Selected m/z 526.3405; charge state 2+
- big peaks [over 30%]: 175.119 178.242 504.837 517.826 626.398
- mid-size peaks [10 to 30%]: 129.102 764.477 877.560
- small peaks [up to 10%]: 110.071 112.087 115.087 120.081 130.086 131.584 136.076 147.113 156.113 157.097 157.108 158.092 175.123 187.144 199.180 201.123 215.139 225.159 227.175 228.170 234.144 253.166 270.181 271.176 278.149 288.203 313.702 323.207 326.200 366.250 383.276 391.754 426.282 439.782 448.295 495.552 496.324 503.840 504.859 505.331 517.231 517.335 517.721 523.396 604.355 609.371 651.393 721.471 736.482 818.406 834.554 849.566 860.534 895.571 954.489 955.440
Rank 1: (+43.01)-LLRPQILR, probability 80%
Neutral mass: 1050.666 Da
Peak labels:
| m/z | ion |
|---|---|
| 517.826 | precursor-NH3++ |
| 626.398 | y5 |
| 175.119 | y1 |
| 877.560 | b7 |
| 764.477 | b6 |
| 129.102 | a1 |
| 849.566 | a7 |
| 426.282 | b3 |
| 651.393 | b5 |
| 313.702 | y5++ |
| 157.097 | b1 |
| 517.335 | precursor-H2O++ |
| 271.176 | y2-NH3 |
| 253.166 | b4-H2O++ |
| 736.482 | a6 |
| 199.180 | IL-CO internal |
| 448.295 | y7++ |
| 227.175 | IL internal |
| 158.092 | y1-NH3 |
| 288.203 | y2 |
| 326.200 | b5++ |
| 270.181 | b2 |
| 609.371 | y5-NH3 |
| 439.782 | y7-NH3++ |
| 157.108 | y1-H2O |
| 112.087 | imm(R-NH3) |
| 391.754 | y6++ |
| 860.534 | b7-NH3 |
| 383.276 | y3-H2O |

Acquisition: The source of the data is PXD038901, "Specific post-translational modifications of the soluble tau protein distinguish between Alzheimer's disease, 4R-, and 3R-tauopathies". Taxon: Homo sapiens. Experimental condition: material: post mortem brain cortex. Enzymatic digestion was performed using trypsin. How were the spectra acquired? On Orbitrap Fusion Lumos, using HCD.